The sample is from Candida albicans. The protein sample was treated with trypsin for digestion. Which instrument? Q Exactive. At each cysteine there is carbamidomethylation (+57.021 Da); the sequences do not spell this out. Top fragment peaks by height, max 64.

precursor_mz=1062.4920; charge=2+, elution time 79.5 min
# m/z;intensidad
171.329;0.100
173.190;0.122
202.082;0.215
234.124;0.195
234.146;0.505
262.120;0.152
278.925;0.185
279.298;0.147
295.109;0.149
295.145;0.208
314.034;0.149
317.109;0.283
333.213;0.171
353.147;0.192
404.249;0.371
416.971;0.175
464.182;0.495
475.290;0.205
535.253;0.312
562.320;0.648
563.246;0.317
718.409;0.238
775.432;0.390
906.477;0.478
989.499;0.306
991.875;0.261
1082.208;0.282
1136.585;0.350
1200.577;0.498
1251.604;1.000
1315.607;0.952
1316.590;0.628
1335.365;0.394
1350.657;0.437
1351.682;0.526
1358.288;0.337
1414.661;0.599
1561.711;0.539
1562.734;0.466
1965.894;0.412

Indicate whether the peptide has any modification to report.
Modified: yes (oxidation on M10).

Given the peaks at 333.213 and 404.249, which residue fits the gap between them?
It works out to 71.036, which fits alanine (A) (residue mass 71.037).

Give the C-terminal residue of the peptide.
Lysine (K)

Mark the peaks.
234.146  y2 +SK
333.213  y3 +V
404.249  y4 +A
475.290  y5 +A
562.320  y6 +S
718.409  y8 +GV
775.432  y9 +G
906.477  y10 +M
1200.577  y12 +FM[Oxidation]
1315.607  y13 +D
1414.661  y14 +V
563.246  b5
1136.585  y12-CH4SO
1251.604  y13-CH4SO
535.253  a5
202.082  int(SN)
234.124  int(NF-CO)
262.120  int(NF)
295.145  int(FF)
317.109  int(DSN)
464.182  int(DSNF)

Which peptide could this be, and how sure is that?
VDSNFFVDFM[Oxidation]MGGVSAAVSK
Reliability: 98%
Next best: none in contention

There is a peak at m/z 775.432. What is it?
m/z 775.432 = y9; the last 9 residues (GGVSAAVSK), charge 1+.